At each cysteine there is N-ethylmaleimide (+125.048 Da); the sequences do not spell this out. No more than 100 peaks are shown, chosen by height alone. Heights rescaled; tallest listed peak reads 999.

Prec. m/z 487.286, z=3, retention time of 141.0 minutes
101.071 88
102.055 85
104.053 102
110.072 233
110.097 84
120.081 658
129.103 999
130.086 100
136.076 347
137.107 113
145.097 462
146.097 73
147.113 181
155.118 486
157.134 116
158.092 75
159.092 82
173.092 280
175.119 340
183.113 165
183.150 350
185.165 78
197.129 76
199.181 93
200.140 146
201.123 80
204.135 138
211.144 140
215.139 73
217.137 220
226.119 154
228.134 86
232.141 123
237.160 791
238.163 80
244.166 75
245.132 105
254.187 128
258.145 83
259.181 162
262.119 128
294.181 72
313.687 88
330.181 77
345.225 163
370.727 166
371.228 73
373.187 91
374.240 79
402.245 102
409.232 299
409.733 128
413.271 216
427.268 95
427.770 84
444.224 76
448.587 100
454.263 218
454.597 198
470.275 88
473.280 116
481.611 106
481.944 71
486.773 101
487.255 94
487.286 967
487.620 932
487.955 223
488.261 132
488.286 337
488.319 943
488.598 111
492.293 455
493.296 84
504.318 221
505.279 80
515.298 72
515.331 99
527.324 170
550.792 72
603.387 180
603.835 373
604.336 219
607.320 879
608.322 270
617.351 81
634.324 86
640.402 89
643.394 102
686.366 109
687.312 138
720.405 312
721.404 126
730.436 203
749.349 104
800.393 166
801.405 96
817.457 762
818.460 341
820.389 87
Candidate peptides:
- [Delta:H(2)C(2)]-VKFNKPIDFIGR, probability 85%
Calculated mass: 1458.8347 Da
Cleavages seen: 9 of 11
Protein: RE39339p (Pdpr, Q8MQN6)
Location: 776-787
Species: Drosophila melanogaster
Residues the ladder does not order: V1-K2, F3-N4
Labelled peaks:
y1	175.119
y2	232.141
y3	345.225
y4	492.293
y5	607.320
y6	720.405
y7	817.457
y7^2+	409.232
y8^2+	473.280
y10^2+	603.835
b2	254.187
b4	515.298
b5	643.394
b6^2+	370.727
b7^2+	427.268
y1-NH3	158.092
b2-NH3	237.160
b5-NH3^2+	313.687
parent-NH3^3+	481.611
parent^3+	487.286
int(KPID)	454.263
immonium F	120.081
b2-NH3 M+1	238.163
b6^2+ M+1	371.228
y7^2+ M+1	409.733
b7^2+ M+1	427.770
parent-NH3^3+ M+1	481.944
parent^3+ M+1	487.620
parent^3+ M+2	487.955
parent^3+ M+3	488.286
y4 M+1	493.296
y10^2+ M+1	604.336
y5 M+1	608.322
y6 M+1	721.404
y7 M+1	818.460

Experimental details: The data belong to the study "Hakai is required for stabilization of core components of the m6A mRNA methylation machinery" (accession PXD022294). Organism of origin: Drosophila melanogaster. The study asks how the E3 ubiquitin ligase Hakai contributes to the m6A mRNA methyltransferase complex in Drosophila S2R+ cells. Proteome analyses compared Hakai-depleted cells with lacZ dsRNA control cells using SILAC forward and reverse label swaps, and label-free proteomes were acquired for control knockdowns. The sample: strain: S2R+; material: cells; genotype: control knockdown (lacZ dsRNA). The protease used was trypsin. Acquisition: HCD on Q Exactive Plus.